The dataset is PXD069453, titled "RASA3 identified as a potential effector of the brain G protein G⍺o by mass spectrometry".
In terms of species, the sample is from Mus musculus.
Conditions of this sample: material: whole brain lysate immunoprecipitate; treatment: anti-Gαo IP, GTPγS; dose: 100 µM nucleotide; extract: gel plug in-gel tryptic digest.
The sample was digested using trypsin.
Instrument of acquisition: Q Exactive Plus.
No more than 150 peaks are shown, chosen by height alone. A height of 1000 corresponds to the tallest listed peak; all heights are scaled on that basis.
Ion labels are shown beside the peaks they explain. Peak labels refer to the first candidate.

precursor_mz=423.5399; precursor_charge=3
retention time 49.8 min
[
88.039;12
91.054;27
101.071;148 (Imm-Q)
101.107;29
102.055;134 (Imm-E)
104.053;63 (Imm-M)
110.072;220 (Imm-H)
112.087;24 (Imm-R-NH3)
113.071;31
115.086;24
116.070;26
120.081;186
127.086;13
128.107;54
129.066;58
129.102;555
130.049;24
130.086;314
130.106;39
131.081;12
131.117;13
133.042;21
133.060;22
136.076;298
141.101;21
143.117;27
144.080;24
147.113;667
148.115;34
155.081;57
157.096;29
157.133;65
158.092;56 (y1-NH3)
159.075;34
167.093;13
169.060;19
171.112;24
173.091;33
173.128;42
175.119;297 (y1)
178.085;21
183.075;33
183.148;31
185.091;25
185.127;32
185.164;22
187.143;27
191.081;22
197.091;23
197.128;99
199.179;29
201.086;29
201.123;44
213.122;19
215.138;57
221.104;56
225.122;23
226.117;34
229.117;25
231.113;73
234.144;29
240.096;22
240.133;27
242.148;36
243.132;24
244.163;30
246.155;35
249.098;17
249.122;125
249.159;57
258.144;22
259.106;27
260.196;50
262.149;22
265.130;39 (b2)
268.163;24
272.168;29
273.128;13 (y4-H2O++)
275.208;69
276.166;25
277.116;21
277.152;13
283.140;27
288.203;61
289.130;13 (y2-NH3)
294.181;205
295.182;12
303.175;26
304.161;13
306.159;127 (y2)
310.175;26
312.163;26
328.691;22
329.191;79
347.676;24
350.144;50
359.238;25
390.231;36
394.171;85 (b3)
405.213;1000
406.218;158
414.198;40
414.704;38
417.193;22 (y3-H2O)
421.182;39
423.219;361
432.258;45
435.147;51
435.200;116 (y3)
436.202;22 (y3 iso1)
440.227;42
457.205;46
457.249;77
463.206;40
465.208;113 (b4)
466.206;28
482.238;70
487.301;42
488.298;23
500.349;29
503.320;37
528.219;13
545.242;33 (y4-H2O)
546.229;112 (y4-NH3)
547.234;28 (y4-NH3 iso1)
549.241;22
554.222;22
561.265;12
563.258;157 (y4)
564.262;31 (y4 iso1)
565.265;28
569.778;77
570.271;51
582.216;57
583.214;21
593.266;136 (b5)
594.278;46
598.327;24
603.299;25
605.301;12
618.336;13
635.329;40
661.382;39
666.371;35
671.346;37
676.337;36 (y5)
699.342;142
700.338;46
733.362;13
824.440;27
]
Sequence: (+26)-THEAQIQEMR, probability 85%
Modified residues: an acetaldehyde adduct on the N-terminus
Monoisotopic mass: 1267.5979 Da
Error: -0.0 ppm
Cleavages seen: 8 of 9
From protein: Myosin-9 (Myh9, Q8VDD5)
Measured neutral mass: 1267.598 Da
Residues whose order the peaks leave open: T1-H2